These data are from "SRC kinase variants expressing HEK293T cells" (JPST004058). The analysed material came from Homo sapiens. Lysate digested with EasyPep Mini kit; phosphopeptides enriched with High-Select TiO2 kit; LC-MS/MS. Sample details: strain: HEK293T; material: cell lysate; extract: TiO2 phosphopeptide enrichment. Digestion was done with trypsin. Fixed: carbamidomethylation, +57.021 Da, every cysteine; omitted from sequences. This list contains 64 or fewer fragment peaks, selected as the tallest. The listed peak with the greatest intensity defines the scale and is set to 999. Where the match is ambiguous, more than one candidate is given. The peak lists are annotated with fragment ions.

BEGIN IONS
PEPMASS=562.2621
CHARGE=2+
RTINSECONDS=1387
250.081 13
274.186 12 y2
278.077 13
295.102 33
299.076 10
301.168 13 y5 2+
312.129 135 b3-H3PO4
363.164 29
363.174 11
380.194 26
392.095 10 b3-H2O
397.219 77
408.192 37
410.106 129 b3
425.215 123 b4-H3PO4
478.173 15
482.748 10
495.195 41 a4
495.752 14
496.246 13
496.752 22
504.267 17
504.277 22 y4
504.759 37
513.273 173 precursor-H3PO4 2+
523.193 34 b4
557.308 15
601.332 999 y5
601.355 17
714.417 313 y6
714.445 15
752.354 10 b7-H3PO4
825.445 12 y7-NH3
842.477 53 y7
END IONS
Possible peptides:
1. S[+79.9663]NQIPTEVR | secure
Formula: C43H75N14O19P
Theoretical neutral mass: 1122.5071 Da
Mass error: +2.3 ppm
Source protein: FUN14 domain-containing protein 2 (FUNDC2, Q9BWH2)
Protein's organism: Homo sapiens
Order not fixed by the main ion series: S1-N2, T6-E7, V8-R9